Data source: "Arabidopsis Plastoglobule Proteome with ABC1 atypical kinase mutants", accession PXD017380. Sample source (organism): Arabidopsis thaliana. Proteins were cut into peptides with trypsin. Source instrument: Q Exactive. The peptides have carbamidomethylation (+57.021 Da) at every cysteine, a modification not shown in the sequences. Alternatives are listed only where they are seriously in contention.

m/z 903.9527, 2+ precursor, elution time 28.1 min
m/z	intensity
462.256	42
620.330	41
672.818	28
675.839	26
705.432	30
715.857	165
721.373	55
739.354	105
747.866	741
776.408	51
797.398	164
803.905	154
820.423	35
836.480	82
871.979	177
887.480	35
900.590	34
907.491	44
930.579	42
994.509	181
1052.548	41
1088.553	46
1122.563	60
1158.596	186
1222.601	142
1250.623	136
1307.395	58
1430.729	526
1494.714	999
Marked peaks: y4 = 462.256, y6 +SA = 620.330, y7 +T = 721.373, y10 +SSV = 994.509, y11 +Q = 1122.563, y12 +Q = 1250.623, y14 +PM(ox) = 1494.714, y14²⁺ = 747.866, y15²⁺ +V = 797.398, y14-CH4SO²⁺ = 715.857, y14-NH3²⁺ = 739.354
Proposed peptide: NVVPM(ox)QQSSVTSASLDK
Match probability: 0.99
Mods: oxidation on M5; Explained intensity: 61%; Cleavages seen: 8 of 16; Observed mass: 1805.891 Da